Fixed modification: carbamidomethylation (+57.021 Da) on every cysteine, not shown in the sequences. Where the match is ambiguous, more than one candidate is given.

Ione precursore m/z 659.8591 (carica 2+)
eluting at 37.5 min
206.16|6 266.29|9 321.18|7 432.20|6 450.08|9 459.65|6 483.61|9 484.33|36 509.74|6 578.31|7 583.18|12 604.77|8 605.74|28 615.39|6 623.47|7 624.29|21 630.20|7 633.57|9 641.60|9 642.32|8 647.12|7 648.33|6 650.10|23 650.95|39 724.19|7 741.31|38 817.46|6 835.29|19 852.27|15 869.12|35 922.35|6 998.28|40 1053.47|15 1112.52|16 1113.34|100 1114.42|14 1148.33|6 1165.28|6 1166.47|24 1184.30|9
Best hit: AK[Label:13C(6)]DEQSAVSMLK[Label:13C(6)]
Est. probability: 0.99
Modifications: a heavy SILAC label on K2 and a heavy SILAC label on K12 | Elemental formula: C42[13C]12H95N15O20S | Calculated mass: 1317.7001 Da | Mass error: +2.7 ppm | Bonds covered: 10 of 11 | Protein's organism: Mus musculus | Neutral mass: 1317.704 Da | Residues whose order the peaks leave open: S6-A7
Fragment annotation:
mz,ion
206.16,b2
266.29,y2
321.18,b3
432.20,b4-H2O
450.08,b4
484.33,y4
578.31,b5
583.18,y5
615.39,y11-H2O++
624.29,y11++
647.12,b6-H2O
650.95,precursor-H2O++
724.19,y7-NH3
741.31,y7
817.46,b8-H2O
835.29,b8
852.27,y8-NH3
869.12,y8
922.35,b9
998.28,y9
1053.47,b10
1113.34,y10
1114.42,y10 M+1
1148.33,b11-H2O
1166.47,b11

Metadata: The specimen is from Mus musculus. Digested with trypsin. Spectra were acquired on LTQ Orbitrap. Fragment tolerance: 0.5 m/z.